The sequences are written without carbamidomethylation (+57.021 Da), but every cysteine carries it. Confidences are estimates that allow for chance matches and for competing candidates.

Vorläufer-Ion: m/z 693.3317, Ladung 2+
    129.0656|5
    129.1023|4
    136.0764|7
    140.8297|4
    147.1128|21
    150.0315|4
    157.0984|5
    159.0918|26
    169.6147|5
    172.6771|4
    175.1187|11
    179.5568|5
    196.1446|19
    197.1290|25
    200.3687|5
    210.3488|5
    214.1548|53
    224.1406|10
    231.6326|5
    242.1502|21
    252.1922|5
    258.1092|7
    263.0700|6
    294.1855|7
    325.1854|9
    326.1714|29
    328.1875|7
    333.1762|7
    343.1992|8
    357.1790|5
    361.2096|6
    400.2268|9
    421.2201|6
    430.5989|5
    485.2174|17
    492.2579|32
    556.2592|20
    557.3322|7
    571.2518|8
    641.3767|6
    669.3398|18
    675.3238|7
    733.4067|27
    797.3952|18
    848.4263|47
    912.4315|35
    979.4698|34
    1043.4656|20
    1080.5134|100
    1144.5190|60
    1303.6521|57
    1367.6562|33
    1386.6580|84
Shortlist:
* QLTMDQLAYM[Oxidation]R	very strong
Modified residues: oxidation on M10
Molecular formula: C58H96N16O19S2
Monoisotopic mass: 1384.6479 Da
Mass error: +0.7 ppm
Matched intensity: 57%
Bonds covered: 8 of 10
Observed mass: 1384.649 Da
Stretches of unproven order: Q1-L2, Y9-M10
Peaks accounted for:
  175.1187 y1
  485.2174 y3
  556.2592 y4
  669.3398 y5
  797.3952 y6
  912.4315 y7
  1043.4656 y8
  1144.5190 y9
  242.1502 b2
  343.1992 b3
  421.2201 y3-CH4SO
  492.2579 y4-CH4SO
  848.4263 y7-CH4SO
  979.4698 y8-CH4SO
  1080.5134 y9-CH4SO
  224.1406 b2-H2O
  325.1854 b3-H2O
  326.1714 b3-NH3
  571.2518 b5-H2O
  214.1548 a2
  357.1790 internal DQL
  136.0764 Y immonium

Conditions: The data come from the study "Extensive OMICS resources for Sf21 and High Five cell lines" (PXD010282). Organisms in this study: Spodoptera frugiperda and Trichoplusia ni. Experimental condition: strain: High Five; material: cells; extract: tryptic peptides, high pH reversed-phase prefractionated; method: MaxQuant Andromeda peak list, HCD FTMS. Protein digestion was performed with trypsin. Fragment peaks have been charge-reduced to 1+ wherever their charge could be determined.